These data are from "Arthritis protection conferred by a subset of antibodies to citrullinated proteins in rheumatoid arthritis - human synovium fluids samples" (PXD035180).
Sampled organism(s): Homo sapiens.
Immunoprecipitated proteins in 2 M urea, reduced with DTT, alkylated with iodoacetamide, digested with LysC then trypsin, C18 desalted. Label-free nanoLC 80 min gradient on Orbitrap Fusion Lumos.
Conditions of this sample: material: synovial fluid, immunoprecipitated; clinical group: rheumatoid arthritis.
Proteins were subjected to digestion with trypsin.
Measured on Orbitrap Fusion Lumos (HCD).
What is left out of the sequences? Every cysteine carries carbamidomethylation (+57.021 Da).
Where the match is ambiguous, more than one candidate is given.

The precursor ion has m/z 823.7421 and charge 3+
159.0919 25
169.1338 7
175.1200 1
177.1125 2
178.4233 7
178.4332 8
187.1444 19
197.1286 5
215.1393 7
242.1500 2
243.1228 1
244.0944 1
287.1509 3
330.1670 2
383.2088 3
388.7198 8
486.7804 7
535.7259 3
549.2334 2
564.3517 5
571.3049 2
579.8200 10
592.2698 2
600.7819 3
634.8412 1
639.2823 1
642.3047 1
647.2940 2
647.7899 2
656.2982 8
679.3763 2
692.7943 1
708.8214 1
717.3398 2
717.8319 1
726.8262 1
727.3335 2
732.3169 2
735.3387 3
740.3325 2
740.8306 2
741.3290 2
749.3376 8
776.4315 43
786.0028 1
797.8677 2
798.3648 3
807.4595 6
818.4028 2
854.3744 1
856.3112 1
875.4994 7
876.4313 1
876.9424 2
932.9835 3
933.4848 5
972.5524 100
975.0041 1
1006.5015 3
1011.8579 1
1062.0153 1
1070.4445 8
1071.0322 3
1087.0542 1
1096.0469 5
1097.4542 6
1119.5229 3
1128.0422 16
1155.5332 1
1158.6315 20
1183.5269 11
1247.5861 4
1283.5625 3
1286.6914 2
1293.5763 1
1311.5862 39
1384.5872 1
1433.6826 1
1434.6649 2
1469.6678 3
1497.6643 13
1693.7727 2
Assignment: no peptide assigned
Observed mass: 2468.204 Da